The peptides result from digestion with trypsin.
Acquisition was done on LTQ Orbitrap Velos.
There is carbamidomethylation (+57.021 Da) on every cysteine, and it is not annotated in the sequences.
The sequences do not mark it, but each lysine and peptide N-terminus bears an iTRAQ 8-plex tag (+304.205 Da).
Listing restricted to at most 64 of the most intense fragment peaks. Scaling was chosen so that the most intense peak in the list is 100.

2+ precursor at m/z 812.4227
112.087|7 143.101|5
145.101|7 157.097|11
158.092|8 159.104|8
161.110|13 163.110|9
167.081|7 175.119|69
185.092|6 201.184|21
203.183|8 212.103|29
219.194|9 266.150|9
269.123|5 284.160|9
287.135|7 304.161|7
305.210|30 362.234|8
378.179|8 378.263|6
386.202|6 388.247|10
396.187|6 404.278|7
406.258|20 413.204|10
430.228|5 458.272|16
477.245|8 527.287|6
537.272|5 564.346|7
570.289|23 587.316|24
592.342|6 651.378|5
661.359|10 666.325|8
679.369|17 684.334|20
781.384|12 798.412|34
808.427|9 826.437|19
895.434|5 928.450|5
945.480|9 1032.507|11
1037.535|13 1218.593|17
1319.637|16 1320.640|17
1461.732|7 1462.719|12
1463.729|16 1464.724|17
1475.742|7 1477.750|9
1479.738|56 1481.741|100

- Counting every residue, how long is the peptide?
  Number of residues: 11.

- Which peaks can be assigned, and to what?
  {"y1 +R": 175.119, "y2 +E": 304.161, "y5 +PSV": 587.316, "y7 +PN": 798.412, "y8 +F": 945.480, "y9 +S": 1032.507, "y10 +W": 1218.593, "b1 +T": 406.258, "b2 +W": 592.342, "b3 +S": 679.369, "b4 +F": 826.437, "b6 +PN": 1037.535, "y1-NH3": 158.092, "y2-NH3": 287.135, "y3-NH3": 386.202, "y5-NH3": 570.289, "y6-NH3": 684.334, "y7-NH3": 781.384, "y8-NH3": 928.450, "b3-H2O": 661.359, "b4-H2O": 808.427, "a1": 378.263, "a2": 564.346, "a3": 651.378, "internal-PSV-H2O": 266.150, "internal-PSV": 284.160, "internal-PNPS": 396.187, "internal-PSVE": 413.204, "imm R-NH3": 112.087, "whole tag": 305.210}

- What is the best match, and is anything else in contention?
  #1 TWSFPNPSVER, 99%

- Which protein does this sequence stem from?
  Uncharacterized protein (PTTT1_LOCUS37578, A0A8J9SBM9), residues 47 to 57; number of other genes with the same peptide: 1.